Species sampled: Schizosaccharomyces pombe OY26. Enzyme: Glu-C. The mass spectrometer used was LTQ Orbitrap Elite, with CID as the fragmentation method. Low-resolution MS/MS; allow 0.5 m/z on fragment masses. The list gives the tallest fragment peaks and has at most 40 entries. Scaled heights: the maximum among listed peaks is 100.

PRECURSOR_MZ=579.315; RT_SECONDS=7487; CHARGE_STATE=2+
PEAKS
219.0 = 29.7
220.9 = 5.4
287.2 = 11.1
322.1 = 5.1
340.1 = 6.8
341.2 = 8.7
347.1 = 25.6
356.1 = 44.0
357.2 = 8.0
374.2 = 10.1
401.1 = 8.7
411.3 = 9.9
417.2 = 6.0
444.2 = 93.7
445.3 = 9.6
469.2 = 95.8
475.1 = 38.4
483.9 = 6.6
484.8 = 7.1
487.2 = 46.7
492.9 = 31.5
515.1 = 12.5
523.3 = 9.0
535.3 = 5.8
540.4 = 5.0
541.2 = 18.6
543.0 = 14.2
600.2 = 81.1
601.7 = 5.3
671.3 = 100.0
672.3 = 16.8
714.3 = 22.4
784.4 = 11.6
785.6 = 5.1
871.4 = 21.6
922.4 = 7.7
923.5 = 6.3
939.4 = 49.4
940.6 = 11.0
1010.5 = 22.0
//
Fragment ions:
219.0	y2 +AE
347.1	y3 +K
444.2	y4 +P
671.3	y6 +LN
784.4	y7 +L
871.4	y8 +S
492.9	y9²⁺ +L
287.2	b2 +[Acetyl]-ML
374.2	b3 +S
487.2	b4 +L
600.2	b5 +L
714.3	b6 +N
939.4	b8 +PK
1010.5	b9 +A
541.2	y5-NH3
483.9	y9-H2O²⁺
356.1	b3-H2O
469.2	b4-H2O
922.4	b8-NH3
357.2	b3-H2O iso1
445.3	y4 iso1
672.3	y6 iso1
940.6	b8 iso1
Potential peptides:
- [Acetyl]-MLSLLNPKAE - confident, 99%
Modifications: acetylation on the N-terminus; Chemical formula: C51H88N12O16S; Intensity explained: 83%; Cleavages seen: 9 of 9; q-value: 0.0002; Source protein: T-complex protein 1 subunit zeta (cct6, O94515); Location: 1-10; Organism: Schizosaccharomyces pombe; Stretches of unproven order: none